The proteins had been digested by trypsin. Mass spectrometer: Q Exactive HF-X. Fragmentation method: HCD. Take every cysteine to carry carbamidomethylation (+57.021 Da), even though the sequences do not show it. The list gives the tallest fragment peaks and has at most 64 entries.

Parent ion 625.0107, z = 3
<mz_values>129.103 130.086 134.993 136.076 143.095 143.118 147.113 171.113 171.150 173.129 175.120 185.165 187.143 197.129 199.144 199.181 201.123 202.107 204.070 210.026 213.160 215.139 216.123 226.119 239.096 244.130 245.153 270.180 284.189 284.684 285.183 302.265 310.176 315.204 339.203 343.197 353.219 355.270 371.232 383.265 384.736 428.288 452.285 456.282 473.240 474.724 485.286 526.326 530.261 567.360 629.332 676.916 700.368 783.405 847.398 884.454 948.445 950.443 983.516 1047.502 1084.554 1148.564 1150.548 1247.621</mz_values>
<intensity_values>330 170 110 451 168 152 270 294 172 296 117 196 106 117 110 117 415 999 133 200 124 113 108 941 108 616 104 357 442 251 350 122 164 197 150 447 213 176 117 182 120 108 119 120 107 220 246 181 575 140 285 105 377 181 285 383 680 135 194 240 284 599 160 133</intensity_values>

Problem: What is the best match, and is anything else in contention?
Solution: GSVVLGLVTVTM[+15.9949]AVGYYK
How sure: near certain
Close rivals: none found

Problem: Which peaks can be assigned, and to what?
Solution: 147.113 = y1, 310.176 = y2, 473.240 = y3, 530.261 = y4, 629.332 = y5, 700.368 = y6, 847.398 = y7, 948.445 = y8, 474.724 = y8++, 1047.502 = y9, 1148.564 = y10, 1247.621 = y11, 244.130 = b3, 343.197 = b4, 456.282 = b5, 129.103 = y1-H2O, 130.086 = y1-NH3, 783.405 = y7-CH4SO, 884.454 = y8-CH4SO, 983.516 = y9-CH4SO, 226.119 = b3-H2O, 315.204 = a4, 428.288 = a5, 143.118 = int. LG-CO, 171.113 = int. LG, 171.150 = int. VV-CO, 173.129 = int. VT-CO, 185.165 = int. VL-CO, 199.144 = int. VV, 201.123 = int. VT, 213.160 = int. VL, 270.180 = int. VLG, 383.265 = int. VLGL, 136.076 = immonium Y

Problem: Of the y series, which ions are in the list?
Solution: y1, y2, y3, y4, y5, y6, y7, y8, y9, y10 and y11.

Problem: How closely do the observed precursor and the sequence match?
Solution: The computed m/z is 625.0095; the error is therefore +1.9 ppm.